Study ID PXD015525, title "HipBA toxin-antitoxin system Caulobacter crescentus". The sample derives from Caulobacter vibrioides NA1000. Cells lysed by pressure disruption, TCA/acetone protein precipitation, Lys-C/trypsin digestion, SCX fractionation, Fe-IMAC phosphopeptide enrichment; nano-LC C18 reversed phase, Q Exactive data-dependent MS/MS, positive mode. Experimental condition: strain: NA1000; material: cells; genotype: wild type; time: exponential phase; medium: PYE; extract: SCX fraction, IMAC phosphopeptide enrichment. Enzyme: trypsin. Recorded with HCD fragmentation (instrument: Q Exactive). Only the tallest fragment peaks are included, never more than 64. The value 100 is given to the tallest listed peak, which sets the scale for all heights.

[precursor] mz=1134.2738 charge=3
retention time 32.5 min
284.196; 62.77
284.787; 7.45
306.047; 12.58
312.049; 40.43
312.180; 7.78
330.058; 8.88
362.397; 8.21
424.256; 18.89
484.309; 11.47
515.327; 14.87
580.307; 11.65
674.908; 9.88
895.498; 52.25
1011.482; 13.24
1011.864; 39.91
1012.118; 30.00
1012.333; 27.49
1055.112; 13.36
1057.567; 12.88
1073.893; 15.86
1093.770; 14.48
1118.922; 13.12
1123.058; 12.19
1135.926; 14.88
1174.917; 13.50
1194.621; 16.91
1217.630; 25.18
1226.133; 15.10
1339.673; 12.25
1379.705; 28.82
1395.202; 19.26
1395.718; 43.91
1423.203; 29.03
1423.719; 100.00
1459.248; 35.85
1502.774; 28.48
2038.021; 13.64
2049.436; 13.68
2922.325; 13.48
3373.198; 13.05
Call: AVLLSAGPEIEEFAIRLPDGQPMAPAPDVAVAR
P(correct): 0.90
Other contenders: none close
Modifications: none; Monoisotopic mass: 3399.7861 Da; Backbone bonds with an ion: 9 of 32; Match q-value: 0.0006; Taxon: Caulobacter vibrioides; Measured neutral mass: 3399.800 Da; Order taken from the database: A1-L3, P8-D19, G20-Q21, P22-A24, P25-D28, V29-R33
Fragment ions:
1423.72,y27²⁺
284.20,b3
895.50,y9
1459.25,y28²⁺
1379.71,y14
1502.77,y29²⁺
1395.20,y26²⁺
1194.62,y12
515.33,y5
484.31,b5